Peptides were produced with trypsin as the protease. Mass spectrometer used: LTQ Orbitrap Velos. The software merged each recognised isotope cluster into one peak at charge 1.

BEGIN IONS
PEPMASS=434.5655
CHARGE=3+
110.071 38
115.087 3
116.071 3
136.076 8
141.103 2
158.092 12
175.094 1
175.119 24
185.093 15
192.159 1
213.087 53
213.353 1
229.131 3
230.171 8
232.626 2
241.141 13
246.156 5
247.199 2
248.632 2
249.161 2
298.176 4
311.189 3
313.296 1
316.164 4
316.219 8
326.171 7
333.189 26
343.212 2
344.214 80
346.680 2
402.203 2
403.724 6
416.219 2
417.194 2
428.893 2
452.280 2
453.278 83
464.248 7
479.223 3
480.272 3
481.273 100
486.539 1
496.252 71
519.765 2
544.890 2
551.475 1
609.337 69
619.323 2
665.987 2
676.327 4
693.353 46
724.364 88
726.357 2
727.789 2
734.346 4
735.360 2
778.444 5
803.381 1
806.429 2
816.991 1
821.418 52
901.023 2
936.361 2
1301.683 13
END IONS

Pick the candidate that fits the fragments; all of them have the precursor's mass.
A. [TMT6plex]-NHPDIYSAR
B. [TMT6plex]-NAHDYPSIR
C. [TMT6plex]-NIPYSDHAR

(A)
The counts of b and y ions that match are 13 for A, 2 for B and 3 for C.

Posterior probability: 0.99
Ions assigned: 175.12 y1; 246.16 y2; 333.19 y3; 496.25 y4; 248.63 y4^2; 609.34 y5; 724.36 y6; 821.42 y7; 344.21 b1; 481.27 b2; 241.14 b2^2; 693.35 b4; 403.72 b5^2; 158.09 y1-17; 229.13 y2-17; 316.16 y3-17; 479.22 y4-17; 402.20 y7-18^2; 464.25 b2-17; 232.63 b2-17^2; 676.33 b4-17; 519.77 b7-18^2; 316.22 a1; 453.28 a2; 428.89 p-17^3; 1301.68 p; 185.09 PD-28 internal; 213.09 PD internal; 326.17 PDI internal; 110.07 imm. H; 136.08 imm. Y; 230.17 tag ion